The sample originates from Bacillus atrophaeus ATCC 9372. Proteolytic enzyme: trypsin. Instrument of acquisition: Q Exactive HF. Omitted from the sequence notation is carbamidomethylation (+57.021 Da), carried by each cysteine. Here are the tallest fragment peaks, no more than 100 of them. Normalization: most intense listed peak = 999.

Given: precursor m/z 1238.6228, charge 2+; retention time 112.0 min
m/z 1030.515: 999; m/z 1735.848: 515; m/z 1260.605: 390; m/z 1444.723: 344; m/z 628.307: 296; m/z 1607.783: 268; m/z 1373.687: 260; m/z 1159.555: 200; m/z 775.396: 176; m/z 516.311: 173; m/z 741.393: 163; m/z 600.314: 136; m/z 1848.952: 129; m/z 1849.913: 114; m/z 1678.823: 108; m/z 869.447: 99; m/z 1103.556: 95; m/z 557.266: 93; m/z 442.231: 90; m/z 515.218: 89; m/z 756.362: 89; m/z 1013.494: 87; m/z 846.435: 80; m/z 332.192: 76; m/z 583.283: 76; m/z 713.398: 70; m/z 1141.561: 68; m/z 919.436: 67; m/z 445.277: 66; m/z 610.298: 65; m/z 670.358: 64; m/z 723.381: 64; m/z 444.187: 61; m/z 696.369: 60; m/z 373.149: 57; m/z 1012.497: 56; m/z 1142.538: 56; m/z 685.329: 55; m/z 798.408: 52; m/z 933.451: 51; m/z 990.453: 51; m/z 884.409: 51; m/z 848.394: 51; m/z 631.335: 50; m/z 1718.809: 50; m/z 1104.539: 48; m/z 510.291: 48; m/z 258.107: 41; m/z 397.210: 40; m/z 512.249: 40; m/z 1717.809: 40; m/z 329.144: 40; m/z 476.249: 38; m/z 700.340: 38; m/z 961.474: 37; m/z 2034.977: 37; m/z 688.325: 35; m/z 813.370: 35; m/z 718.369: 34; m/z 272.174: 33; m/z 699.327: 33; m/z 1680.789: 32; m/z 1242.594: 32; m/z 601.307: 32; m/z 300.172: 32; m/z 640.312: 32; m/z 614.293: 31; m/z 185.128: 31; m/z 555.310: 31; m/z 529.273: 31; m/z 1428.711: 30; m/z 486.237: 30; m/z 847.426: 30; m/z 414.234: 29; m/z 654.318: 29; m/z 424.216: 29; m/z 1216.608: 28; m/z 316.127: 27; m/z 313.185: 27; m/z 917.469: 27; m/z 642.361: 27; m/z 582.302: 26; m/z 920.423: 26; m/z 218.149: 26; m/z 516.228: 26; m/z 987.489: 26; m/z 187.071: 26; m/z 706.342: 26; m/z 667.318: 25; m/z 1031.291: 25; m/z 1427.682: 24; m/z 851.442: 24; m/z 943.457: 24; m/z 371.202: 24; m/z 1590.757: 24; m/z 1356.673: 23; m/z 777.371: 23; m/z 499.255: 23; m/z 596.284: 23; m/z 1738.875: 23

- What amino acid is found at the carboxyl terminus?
  Lysine [K].

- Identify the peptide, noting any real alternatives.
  {"LAAGEWIGAYALTEPSAGSDALNAK": "99%"}

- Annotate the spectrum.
  218.149: y2, 332.192: y3, 445.277: y4, 516.311: y5, 631.335: y6, 718.369: y7, 775.396: y8, 846.435: y9, 933.451: y10, 1030.515: y11, 1159.555: y12, 1260.605: y13, 1373.687: y14, 1444.723: y15, 1607.783: y16, 1678.823: y17, 1735.848: y18, 1848.952: y19, 2034.977: y20, 185.128: b2, 313.185: b4, 442.231: b5, 628.307: b6, 741.393: b7, 798.408: b8, 869.447: b9, 1103.556: b11, 1012.497: y11-H2O, 1013.494: y11-NH3, 1141.561: y12-H2O, 1142.538: y12-NH3, 1242.594: y13-H2O, 1356.673: y14-NH3, 1427.682: y15-NH3, 1590.757: y16-NH3, 1717.809: y18-H2O, 1718.809: y18-NH3, 424.216: b5-H2O, 610.298: b6-H2O, 723.381: b7-H2O, 851.442: b9-H2O, 1428.711: b14-H2O, 414.234: a5, 600.314: a6, 713.398: a7, 187.071: int GE, 258.107: int AGE, 272.174: int WI-CO, 300.172: int WI, 316.127: int EW, 329.144: int AAGE, 373.149: int GEW, 444.187: int AGEW

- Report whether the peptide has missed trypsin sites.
  No.

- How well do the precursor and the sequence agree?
  By calculation the m/z is 1238.6214, which means an error of +1.2 ppm.